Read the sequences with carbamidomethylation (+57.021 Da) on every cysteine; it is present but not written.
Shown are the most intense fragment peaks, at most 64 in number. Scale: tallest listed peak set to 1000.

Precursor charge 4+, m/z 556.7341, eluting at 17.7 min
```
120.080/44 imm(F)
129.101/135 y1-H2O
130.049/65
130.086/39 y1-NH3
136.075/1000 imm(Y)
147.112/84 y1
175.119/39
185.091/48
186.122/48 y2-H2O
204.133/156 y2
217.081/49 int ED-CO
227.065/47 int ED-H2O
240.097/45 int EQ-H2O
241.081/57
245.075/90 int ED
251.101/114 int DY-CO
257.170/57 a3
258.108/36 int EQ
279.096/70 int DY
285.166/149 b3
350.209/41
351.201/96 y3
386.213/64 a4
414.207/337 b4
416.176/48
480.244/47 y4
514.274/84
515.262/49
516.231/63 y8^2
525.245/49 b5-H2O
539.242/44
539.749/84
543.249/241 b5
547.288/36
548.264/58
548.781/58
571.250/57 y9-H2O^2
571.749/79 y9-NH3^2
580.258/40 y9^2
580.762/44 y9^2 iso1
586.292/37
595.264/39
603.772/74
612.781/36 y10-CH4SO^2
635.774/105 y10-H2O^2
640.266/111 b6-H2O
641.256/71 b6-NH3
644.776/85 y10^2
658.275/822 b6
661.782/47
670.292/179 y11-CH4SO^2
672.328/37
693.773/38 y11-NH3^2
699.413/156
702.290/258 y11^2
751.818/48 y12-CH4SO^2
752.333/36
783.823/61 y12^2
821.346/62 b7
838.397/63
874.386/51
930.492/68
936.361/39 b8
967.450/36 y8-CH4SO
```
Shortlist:
1) RGAEEDYDEQEM[Oxidation]M[Oxidation]KEFGK - secure, 99%
Elemental formula: C91H138N24O37S2; Calculated mass: 2222.9096 Da; Error: -1.0 ppm; Matched intensity: 80%; Backbone bonds with an ion: 12 of 17; Source protein: Prion-like-(Q/N-rich)-domain-bearing protein (pqn-27, O02238); Position in protein: 473-490; Taxon: Caenorhabditis elegans; Stretches of unproven order: R1-A3, E11-K14

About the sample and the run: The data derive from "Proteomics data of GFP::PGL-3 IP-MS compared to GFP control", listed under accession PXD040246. Sample organism: Caenorhabditis elegans. Conditions of this sample: material: embryos; treatment: heat stress (26 °C); extract: GFP-Trap immunoprecipitation. Digestion of the proteins employed trypsin. Instrument = Orbitrap Exploris 480; fragmentation = HCD.